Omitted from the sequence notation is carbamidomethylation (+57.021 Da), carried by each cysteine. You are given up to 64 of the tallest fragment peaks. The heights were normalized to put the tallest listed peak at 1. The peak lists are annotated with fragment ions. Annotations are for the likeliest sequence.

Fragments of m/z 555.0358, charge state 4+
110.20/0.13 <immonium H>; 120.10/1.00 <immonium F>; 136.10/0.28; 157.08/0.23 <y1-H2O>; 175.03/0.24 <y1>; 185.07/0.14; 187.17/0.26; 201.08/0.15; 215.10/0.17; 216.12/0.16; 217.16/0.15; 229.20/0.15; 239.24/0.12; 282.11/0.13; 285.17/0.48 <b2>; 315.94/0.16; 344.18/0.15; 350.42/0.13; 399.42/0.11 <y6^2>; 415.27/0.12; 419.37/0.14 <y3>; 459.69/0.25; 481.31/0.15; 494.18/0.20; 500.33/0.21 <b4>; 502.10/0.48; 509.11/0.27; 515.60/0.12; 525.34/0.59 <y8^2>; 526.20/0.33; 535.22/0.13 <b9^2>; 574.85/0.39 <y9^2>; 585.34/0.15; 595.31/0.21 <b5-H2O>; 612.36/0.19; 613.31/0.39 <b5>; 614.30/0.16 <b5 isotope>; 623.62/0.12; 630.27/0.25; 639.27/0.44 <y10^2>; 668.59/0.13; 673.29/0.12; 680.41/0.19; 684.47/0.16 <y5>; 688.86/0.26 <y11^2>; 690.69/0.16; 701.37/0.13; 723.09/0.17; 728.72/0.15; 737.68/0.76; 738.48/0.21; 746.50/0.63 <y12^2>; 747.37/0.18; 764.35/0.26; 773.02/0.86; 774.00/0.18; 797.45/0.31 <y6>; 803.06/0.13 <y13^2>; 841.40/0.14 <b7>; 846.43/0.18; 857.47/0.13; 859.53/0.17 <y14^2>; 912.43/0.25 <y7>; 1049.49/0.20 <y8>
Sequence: FHTNLIDVEVHDLQHLMR 0.99
Modified residues: none; Elemental formula: C98H153N29O28S; Error: -0.9 ppm; Order taken from the database: F1-H2, T3-N4, Q14-H15, L16-M17

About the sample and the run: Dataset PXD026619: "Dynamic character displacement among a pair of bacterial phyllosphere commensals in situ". The study's record names Rhizobium sp. Leaf68 and Sphingomonas sp. Leaf257. Digestion was done with trypsin. Fragmentation: HCD; instrument: Orbitrap Fusion. Expect fragment mass errors of up to 0.5 m/z.